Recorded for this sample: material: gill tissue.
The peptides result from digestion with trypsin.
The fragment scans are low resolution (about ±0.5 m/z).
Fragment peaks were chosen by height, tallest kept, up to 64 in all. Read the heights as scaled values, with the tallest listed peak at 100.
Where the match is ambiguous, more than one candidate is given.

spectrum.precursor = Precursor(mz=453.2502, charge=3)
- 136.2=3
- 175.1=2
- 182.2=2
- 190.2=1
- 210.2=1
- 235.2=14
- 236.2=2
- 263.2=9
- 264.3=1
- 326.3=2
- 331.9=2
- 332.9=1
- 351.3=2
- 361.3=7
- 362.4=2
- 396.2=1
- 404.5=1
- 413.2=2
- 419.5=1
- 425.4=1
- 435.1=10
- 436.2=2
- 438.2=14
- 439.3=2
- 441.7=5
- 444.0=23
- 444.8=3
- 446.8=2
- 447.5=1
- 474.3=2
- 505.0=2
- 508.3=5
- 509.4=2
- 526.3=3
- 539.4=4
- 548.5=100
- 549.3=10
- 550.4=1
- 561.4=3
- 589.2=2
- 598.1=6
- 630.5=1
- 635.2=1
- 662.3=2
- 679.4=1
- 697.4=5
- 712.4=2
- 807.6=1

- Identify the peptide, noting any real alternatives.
  YVSLKDTISGFK - 0.99

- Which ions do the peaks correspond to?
  y_10^2+	548.5
a_2	235.2
y_4	438.2
b_2	263.2
y_10-H2O^2+	539.4
y_4 13C	439.3

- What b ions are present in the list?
  b2.

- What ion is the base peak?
  The peak at m/z 548.5 is the ion y_10^2+, which here means the last 10 residues (SLKDTISGFK), charge 2+.

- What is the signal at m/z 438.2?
  The signal at m/z 438.2 corresponds to y_4, namely the last 4 residues (SGFK), charge 1+.